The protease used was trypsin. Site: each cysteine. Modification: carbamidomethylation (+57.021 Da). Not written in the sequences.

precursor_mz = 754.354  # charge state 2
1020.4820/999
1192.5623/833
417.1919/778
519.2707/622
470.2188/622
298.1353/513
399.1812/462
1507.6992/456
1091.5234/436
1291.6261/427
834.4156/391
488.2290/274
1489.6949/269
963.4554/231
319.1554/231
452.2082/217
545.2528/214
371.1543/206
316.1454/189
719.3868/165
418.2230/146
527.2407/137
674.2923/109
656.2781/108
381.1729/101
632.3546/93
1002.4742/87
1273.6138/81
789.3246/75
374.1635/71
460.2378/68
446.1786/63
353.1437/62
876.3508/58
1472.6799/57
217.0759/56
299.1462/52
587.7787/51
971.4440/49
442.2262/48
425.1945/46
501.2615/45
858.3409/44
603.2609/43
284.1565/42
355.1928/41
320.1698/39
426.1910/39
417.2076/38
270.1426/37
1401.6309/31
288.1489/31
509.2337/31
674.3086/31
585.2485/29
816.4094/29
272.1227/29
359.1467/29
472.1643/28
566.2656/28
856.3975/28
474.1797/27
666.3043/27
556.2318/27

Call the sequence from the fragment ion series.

The precursor sits at m/z 754.354 with charge 2+, so the neutral mass is 1506.693 Da.

Reading the y ions from the C-terminus, with water plus a proton (19.018) as the start:
y? 319.1554: +300.1376 = a mass that would fit H + Y, or N + W
y? 418.2230: +99.0676 = V
y? 519.2707: +101.0477 = T
y? 632.3546: +113.0839 = L/I
y? 719.3868: +87.0322 = S
y? 834.4156: +115.0288 = D
y? 963.4554: +129.0398 = E
y? 1020.4820: +57.0266 = G
y? 1091.5234: +71.0414 = A
y? 1192.5623: +101.0389 = T
y? 1291.6261: +99.0638 = V
From the last y ion to the whole peptide (MH+): 216.07 = a mass that would fit D + T, or E + S

Stepping through the b ions from the N-terminus, beginning from a proton (1.007):
b2 217.0759: +216.0686 = a mass that would fit D + T, or E + S
b3 316.1454: +99.0695 = V
b4 417.1919: +101.0465 = T
b5 488.2290: +71.0371 = A
b6 545.2528: +57.0238 = G
b7 674.2923: +129.0395 = E
b8 789.3246: +115.0323 = D
b9 876.3508: +87.0262 = S

From these steps alone: [216.0686]VTAGEDSLTV[300.1376]. L = Leu or Ile.

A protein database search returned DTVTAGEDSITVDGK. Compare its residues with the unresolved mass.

Gap 216.0686 -> DT (216.075)
Gap 300.1376 -> DGK (300.143)
The peptide's calculated mass is 1506.705 Da.

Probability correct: 99%
Fragment matches:
1020.4820  y10
1192.5623  y12
417.1919  b4
519.2707  y5
470.2188  b5-18
298.1353  b3-18
399.1812  b4-18
1507.6992  parent
1091.5234  y11
1291.6261  y13
834.4156  y8
488.2290  b5
963.4554  y9
319.1554  y3
545.2528  b6
316.1454  b3
719.3868  y7
418.2230  y4
527.2407  b6-18
674.2923  b7
656.2781  b7-18
632.3546  y6
1002.4742  y10-18
1273.6138  y13-18
789.3246  b8
460.2378  a5
876.3508  b9
217.0759  b2
587.7787  y12-18^2
971.4440  b10-18
501.2615  y5-18
858.3409  b9-18
288.1489  a3
816.4094  y8-18
272.1227  internal-VDG